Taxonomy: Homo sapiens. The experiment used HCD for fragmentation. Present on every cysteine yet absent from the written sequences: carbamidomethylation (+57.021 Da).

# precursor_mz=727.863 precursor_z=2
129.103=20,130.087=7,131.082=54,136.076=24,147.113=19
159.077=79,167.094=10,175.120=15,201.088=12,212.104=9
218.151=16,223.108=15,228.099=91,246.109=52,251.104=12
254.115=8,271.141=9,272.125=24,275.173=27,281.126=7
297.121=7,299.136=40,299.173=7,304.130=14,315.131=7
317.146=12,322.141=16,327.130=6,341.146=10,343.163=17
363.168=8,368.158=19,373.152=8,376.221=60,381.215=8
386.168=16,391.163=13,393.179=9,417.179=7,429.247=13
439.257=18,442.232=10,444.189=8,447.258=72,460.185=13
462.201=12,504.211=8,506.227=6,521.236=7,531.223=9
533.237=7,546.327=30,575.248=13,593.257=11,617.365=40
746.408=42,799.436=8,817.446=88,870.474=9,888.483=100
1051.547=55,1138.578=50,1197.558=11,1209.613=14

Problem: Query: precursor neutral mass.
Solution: Applying (m/z − 1.00728) × 2 yields 1453.711 Da.

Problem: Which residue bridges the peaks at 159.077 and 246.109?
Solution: The gap equals 87.032 and corresponds to serine (S), which has a residue mass of 87.032.

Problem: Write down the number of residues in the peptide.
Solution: Peptide length = 16 residues.

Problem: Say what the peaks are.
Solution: 147.113 (y(1)+ +K), 218.151 (y(2)+ +A), 275.173 (y(3)+ +G), 376.221 (y(4)+ +T), 447.258 (y(5)+ +A), 546.327 (y(6)+ +V), 617.365 (y(7)+ +A), 746.408 (y(8)+ +E), 817.446 (y(9)+ +A), 888.483 (y(10)+ +A), 1051.547 (y(11)+ +Y), 1138.578 (y(12)+ +S), 1209.613 (y(13)+ +A), 159.077 (b(2)+ +SA), 246.109 (b(3)+ +S), 317.146 (b(4)+ +A), 129.103 (y(1)-H2O+), 130.087 (y(1)-NH3+), 429.247 (y(5)-H2O+), 799.436 (y(9)-H2O+), 870.474 (y(10)-H2O+), 228.099 (b(3)-H2O+), 299.136 (b(4)-H2O+), 386.168 (b(5)-H2O+), 131.082 (a(2)+), 201.088 (int. AE), 223.108 (int. SY-CO), 251.104 (int. SY), 254.115 (int. AAE-H2O), 272.125 (int. AAE), 304.130 (int. ASY-H2O), 322.141 (int. ASY), 343.163 (int. AAEA), 393.179 (int. ASYA), 136.076 (imm Y)

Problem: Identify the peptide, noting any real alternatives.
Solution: SASASYAAEAVATGAK [99%]

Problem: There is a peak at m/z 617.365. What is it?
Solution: The identity of the m/z 617.365 peak is y(7)+: the last 7 residues (AVATGAK), charge 1+.